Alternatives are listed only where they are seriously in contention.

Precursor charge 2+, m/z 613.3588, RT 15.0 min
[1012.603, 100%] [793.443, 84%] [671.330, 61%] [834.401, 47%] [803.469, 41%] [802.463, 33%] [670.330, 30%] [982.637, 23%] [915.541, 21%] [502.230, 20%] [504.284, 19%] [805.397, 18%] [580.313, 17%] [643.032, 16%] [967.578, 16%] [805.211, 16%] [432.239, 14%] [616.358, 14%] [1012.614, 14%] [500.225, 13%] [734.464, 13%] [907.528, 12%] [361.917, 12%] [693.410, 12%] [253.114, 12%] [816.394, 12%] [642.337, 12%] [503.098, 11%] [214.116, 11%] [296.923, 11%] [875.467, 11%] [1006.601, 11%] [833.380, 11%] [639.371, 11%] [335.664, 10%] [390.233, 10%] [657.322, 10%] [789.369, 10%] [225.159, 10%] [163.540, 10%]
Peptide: VNPLSVLE(cam)AVK, 35%
What each peak is: y5 = 616.358; y7 +SV = 802.463; y8 +L = 915.541; y9 +P = 1012.603; b2 +VN = 214.116

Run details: The biological material was derived from Mus musculus. Sample details: material: sperm; genotype: wild type; extract: urea lysate, trypsin digest. Enzyme: trypsin. Tandem mass spectra were obtained on timsTOF Pro.